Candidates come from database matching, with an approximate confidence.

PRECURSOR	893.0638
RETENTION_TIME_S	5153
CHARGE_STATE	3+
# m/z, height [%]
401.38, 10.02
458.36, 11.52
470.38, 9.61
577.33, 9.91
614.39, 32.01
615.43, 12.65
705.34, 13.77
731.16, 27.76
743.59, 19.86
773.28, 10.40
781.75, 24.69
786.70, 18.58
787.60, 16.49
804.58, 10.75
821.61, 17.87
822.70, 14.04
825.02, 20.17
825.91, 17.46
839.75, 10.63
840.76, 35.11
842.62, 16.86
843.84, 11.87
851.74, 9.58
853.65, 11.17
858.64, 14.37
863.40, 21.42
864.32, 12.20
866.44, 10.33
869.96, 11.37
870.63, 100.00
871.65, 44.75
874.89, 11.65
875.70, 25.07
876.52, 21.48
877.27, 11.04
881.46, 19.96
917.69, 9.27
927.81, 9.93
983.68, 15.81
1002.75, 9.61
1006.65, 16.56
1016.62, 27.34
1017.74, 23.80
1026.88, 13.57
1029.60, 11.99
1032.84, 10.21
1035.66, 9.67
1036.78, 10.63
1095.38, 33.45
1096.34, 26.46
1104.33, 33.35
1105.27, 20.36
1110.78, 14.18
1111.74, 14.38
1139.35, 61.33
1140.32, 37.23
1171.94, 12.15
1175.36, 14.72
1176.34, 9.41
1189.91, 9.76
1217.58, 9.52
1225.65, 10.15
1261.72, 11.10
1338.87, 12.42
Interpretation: GIETPQC[Carbamidomethyl]DQSTGQC[Carbamidomethyl]VC[Propionamide]VEGVEGPR 0.90
Theoretical neutral mass: 2676.1578 Da
Mass error: +4.4 ppm
Matched intensity: 31%
Bonds covered: 13 of 23
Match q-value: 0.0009
Taxon: Homo sapiens
Stretches of unproven order: G1-E3, P5-Q6, D8-Q9, G12-V15, G19-V20, G22-R24
Annotated peaks:
401.38 → b4
458.36 → y4
614.39 → y6
615.43 → y6 iso1
731.16 → y13++
743.59 → y7
781.75 → y14++
786.70 → b7
825.02 → y15++
842.62 → y8
1016.62 → y9
1026.88 → y18++
1029.60 → b9
1032.84 → b18++
1110.78 → b20++
1139.35 → y20++
1175.36 → b21++
1189.91 → y21++
1217.58 → b11

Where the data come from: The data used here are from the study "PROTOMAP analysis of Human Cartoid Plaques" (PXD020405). organism=Homo sapiens. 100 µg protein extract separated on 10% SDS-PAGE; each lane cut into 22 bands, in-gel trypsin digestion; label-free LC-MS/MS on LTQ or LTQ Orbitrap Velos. Conditions of this sample: material: carotid atherosclerotic plaque tissue; clinical group: carotid atherosclerosis; method: SDS-PAGE in-gel tryptic digest, label-free LC-MS/MS; fraction: gel band 2. Proteolysis was carried out with trypsin. The technique used to fragment the peptides was CID. Fragments were measured at unit resolution, so match them within 0.5 m/z.